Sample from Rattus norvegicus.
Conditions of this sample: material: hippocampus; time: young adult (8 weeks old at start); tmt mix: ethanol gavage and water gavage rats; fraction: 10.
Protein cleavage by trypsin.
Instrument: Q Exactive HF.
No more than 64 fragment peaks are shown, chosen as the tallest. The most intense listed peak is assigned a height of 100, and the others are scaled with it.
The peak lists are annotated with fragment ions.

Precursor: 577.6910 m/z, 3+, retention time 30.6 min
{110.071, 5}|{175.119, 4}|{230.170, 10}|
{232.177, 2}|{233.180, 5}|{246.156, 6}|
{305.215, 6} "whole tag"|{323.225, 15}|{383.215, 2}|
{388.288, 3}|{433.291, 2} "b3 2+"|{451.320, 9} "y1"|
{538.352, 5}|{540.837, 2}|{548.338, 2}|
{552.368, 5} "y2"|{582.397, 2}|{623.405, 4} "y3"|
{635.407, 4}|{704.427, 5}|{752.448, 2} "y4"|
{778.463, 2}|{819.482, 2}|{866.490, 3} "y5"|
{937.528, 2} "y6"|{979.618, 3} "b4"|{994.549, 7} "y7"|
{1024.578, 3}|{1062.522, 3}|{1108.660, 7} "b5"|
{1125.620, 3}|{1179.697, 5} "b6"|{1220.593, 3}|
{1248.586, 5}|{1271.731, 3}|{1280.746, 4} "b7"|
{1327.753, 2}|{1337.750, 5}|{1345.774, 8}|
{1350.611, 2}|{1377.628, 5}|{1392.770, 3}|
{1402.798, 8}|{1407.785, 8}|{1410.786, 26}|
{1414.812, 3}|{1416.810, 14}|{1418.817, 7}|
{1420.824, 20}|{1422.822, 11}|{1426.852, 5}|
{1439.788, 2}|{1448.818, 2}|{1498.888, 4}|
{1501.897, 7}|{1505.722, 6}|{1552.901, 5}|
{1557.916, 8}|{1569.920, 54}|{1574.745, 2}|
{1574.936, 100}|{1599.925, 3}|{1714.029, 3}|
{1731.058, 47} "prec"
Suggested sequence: (+304.21)-K(+304.21)GANEATK(+304.21), probability 0.90
Backbone bonds with an ion: 7 of 7
Residues whose order the peaks leave open: none